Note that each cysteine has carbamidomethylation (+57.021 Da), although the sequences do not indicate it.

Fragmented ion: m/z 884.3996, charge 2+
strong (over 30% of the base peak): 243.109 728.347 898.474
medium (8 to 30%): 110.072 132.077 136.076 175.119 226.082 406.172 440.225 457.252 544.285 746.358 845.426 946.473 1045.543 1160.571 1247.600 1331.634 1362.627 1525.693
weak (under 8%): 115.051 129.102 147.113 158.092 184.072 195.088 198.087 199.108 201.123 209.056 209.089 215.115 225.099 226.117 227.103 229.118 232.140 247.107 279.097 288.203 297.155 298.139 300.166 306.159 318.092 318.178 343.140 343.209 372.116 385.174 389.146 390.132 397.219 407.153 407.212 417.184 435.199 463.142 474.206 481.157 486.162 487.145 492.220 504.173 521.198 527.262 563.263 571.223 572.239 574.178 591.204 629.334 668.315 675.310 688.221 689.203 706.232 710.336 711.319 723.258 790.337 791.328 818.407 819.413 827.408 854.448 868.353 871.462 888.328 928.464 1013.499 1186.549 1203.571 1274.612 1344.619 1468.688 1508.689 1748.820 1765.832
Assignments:
175.119,y1
232.140,y2
457.252,y4
544.285,y5
746.358,y6
845.426,y7
946.473,y8
1045.543,y9
1160.571,y10
1247.600,y11
1362.627,y12
1525.693,y13
243.109,b2
406.172,b3
521.198,b4
723.258,b6
158.092,y1-NH3
440.225,y4-NH3
527.262,y5-NH3
728.347,y6-H2O
827.408,y7-H2O
928.464,y8-H2O
1344.619,y12-H2O
225.099,b2-H2O
226.082,b2-NH3
389.146,b3-NH3
504.173,b4-NH3
591.204,b5-NH3
706.232,b6-NH3
215.115,a2
201.123,VT internal
226.117,PQ internal
279.097,YD internal
318.092,DSD internal
407.153,QYD internal
481.157,YDSD internal
136.076,Y immonium
Proposed peptides:
  NQYDSDVTVW(ox)SPQGR | strong
PTMs: oxidation on W10
Bonds covered: 12 of 14
Precursor neutral mass: 1766.785 Da
Residues the ladder does not order: N1-Q2, P12-Q13

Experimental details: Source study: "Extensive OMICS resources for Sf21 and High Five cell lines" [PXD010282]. The study's record names Spodoptera frugiperda and Trichoplusia ni. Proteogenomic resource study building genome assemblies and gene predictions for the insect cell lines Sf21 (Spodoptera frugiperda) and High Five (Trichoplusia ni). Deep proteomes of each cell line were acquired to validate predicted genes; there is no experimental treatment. Proteins were digested with trypsin. Peaks come from MaxQuant's processed lists, in which most multiply charged fragments are given as 1+.